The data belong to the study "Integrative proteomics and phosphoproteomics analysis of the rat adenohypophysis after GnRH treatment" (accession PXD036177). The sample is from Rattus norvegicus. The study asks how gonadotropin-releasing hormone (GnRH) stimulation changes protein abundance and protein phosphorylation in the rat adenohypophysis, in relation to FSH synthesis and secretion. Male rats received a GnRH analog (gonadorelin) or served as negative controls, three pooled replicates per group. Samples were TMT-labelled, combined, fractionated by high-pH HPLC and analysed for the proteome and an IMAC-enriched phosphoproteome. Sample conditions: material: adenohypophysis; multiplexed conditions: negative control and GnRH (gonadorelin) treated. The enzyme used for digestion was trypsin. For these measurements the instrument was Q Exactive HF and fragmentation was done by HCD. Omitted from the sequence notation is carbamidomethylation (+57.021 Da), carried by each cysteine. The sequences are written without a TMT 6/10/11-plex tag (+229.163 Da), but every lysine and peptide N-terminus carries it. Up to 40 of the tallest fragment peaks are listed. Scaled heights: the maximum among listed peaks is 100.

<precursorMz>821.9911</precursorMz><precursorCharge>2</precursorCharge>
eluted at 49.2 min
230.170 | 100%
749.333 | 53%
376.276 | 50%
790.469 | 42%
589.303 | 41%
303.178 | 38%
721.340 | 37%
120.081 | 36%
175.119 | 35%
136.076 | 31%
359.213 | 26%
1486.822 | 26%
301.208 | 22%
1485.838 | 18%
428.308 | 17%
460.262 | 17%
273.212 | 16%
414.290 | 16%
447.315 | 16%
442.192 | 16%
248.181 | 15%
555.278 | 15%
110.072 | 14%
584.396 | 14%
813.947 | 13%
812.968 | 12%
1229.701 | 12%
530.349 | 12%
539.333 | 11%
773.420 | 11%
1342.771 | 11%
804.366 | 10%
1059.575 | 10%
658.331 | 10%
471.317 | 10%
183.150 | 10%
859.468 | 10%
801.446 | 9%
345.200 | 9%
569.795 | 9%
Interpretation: ALGLTVSLIQDAGR
Certainty: almost certain, 99%
Error: +3.6 ppm | Organism: Rattus norvegicus | Observed mass: 1641.968 Da
Peaks accounted for:
| m/z | ion |
|---|---|
| 175.119 | y1 |
| 230.170 | intact tag |
| 273.212 | a1 |
| 301.208 | b1 |
| 303.178 | y3 |
| 414.290 | b2 |
| 471.317 | b3 |
| 584.396 | b4 |
| 812.968 | prec-H2O^2 |
| 859.468 | y8 |
| 1059.575 | y10 |
| 1229.701 | y12 |
| 1342.771 | y13 |